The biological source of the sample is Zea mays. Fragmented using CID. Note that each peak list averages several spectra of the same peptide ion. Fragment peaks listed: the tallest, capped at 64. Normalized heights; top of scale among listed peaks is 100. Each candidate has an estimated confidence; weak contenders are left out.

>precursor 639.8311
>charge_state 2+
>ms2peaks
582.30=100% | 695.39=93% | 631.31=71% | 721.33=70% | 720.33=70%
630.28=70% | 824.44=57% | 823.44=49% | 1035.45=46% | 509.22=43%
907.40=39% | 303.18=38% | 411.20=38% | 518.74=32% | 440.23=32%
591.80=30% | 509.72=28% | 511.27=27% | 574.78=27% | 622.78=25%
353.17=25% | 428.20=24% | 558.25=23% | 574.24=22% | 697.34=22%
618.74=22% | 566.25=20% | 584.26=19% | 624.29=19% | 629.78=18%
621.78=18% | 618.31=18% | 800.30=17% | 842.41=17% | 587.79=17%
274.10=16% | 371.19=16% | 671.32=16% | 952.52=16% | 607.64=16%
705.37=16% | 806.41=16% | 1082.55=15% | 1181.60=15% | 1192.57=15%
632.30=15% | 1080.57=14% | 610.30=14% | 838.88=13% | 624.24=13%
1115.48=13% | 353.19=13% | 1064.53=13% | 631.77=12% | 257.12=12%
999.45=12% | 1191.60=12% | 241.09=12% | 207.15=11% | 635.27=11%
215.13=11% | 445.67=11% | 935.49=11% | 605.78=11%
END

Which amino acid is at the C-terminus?
Arginine, i.e. R.

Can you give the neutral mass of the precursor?
Applying (m/z − 1.00728) × 2 yields 1277.648 Da.

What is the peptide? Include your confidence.
PTEQQLAAHQR (very strong, 98%)

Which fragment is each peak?
303.18 = y2; 440.23 = y3; 511.27 = y4; 582.30 = y5; 695.39 = y6; 823.44 = y7; 1080.57 = y9; 1181.60 = y10; 584.26 = b5; 697.34 = b6; 806.41 = y7-NH3; 566.25 = b5-H2O; 631.31 = prec-NH3++